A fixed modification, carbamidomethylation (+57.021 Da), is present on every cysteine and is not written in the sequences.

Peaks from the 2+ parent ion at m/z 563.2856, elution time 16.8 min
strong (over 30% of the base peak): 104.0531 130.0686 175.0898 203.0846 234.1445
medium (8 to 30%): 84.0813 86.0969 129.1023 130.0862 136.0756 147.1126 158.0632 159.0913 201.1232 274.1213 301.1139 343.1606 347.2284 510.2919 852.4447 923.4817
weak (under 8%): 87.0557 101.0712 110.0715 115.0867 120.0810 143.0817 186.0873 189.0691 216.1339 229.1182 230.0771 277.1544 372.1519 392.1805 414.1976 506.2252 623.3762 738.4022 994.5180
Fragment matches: 147.1126 (y1 +K); 234.1445 (y2 +S); 347.2284 (y3 +L); 510.2919 (y4 +Y); 623.3762 (y5 +I); 738.4022 (y6 +D); 852.4447 (y7 +N); 923.4817 (y8 +A); 994.5180 (y9 +A); 203.0846 (b2 +MA); 274.1213 (b3 +A); 129.1023 (y1-H2O); 130.0862 (y1-NH3); 216.1339 (y2-H2O); 175.0898 (a2); 115.0867 (internal AA-CO); 143.0817 (internal AA); 186.0873 (internal AN); 201.1232 (internal LS); 229.1182 (internal DI); 230.0771 (internal ND); 277.1544 (internal IY); 301.1139 (internal AND); 343.1606 (internal NDI); 372.1519 (internal AAND); 392.1805 (internal DIY); 414.1976 (internal ANDI); 506.2252 (internal NDIY); 84.0813 (imm(K-NH3)); 86.0969 (imm(L/I)); 87.0557 (imm(N)); 104.0531 (imm(M)); 136.0756 (imm(Y))
Top hit: MAANDIYLSK
Probability correct: 0.99
Elemental formula: C49H80N12O16S | Calculated monoisotopic mass: 1124.5536 Da | Error: +2.7 ppm | Explained intensity: 87% | Cleavages seen: 9 of 9 | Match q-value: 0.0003 | Residues whose order the peaks leave open: none

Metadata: Cleaved with trypsin. MS2 spectra: HCD, acquired on Q Exactive.